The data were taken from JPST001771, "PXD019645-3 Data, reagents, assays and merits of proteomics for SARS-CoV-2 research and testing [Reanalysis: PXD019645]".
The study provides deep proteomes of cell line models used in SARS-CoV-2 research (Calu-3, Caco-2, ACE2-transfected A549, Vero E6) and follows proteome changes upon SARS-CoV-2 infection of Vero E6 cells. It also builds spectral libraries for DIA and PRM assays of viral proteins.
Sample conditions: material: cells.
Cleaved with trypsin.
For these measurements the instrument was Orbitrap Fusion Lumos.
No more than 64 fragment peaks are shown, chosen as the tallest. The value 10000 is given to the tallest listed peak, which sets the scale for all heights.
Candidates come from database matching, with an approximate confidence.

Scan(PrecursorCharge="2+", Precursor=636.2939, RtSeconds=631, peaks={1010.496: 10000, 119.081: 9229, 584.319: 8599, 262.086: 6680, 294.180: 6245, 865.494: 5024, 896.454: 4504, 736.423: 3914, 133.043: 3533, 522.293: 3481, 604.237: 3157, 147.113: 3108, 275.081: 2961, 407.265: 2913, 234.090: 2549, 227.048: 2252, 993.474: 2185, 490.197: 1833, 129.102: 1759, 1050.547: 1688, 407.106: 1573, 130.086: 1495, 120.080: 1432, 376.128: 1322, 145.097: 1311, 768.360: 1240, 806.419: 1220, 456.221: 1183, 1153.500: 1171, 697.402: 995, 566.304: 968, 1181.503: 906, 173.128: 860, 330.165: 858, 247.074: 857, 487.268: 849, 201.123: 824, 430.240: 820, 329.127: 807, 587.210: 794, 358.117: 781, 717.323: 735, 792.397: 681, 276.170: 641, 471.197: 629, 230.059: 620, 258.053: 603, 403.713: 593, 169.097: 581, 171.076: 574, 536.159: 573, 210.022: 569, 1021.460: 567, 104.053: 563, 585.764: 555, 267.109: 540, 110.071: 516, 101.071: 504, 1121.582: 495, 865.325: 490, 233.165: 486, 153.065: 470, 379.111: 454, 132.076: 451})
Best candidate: TC[+57.0215]NC[+57.0215]TLDIFK
Conf.: 0.99
Chemical formula: C53H86N14O18S2 | Precursor mass error: +3.7 ppm | Explained intensity: 54% | Bonds covered: 8 of 9 | Measured neutral mass: 1270.573 Da
Marked peaks: 1010.496 (y8) | 262.086 (b2) | 294.180 (y2) | 896.454 (y7) | 736.423 (y6) | 133.043 (imm C(cam)) | 522.293 (y4) | 147.113 (y1) | 275.081 (internal C[+57.0215]N) | 407.265 (y3) | 234.090 (a2) | 993.474 (y8-NH3) | 490.197 (internal C[+57.0215]TLD) | 129.102 (y1-H2O) | 130.086 (y1-NH3) | 120.080 (imm F) | 376.128 (b3) | 1153.500 (y9-NH3) | 330.165 (internal TLD) | 358.117 (b3-H2O) | 276.170 (y2-H2O) | 536.159 (b4) | 585.764 (y9(2+)) | 865.325 (b7)